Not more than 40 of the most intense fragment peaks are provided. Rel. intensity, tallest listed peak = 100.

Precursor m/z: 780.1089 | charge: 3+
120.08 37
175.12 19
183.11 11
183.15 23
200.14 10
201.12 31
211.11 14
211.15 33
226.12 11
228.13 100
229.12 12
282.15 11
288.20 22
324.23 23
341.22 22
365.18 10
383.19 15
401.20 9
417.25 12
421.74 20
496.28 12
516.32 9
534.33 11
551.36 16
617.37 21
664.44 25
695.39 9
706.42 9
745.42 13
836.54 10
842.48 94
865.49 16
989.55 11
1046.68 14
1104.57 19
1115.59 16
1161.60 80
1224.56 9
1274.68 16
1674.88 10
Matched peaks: 175.12 y1, 288.20 y2, 417.25 y3, 516.32 y4, 617.37 y5, 745.42 y6, 842.48 y7, 421.74 y7++, 989.55 y8, 1104.57 y9, 1161.60 y10, 1274.68 y11, 1674.88 y15, 228.13 b2, 341.22 b3, 551.36 b5, 664.44 b6, 211.11 b2-NH3, 534.33 b5-NH3, 200.14 a2, 183.11 int(TV-H2O), 183.15 int(LP-CO), 201.12 int(TV), 211.15 int(LP), 226.12 int(PQ), 229.12 int(VE), 324.23 int(LPI), 401.20 int(PTTT), 120.08 imm. F
Assignment: LNLPILPTTTIGS[Formyl]FPQTVELR (90%)
Modified residues: formylation on S13 | Calculated mass: 2337.2944 Da | Error: +4.5 ppm | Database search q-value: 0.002 | Order not fixed by the main ion series: L1-N2, P4-I5, P7-T10

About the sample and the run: This one is from Arabidopsis thaliana. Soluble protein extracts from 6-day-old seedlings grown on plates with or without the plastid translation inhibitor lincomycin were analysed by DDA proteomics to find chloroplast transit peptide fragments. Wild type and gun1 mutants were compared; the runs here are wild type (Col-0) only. Sample details: strain: Col-0; genotype: wild type; material: seedlings (cotyledons); treatment: none (no lincomycin); time: 6 days after sowing; extract: soluble protein fraction. The digestion used trypsin. The peptides were measured on Q Exactive.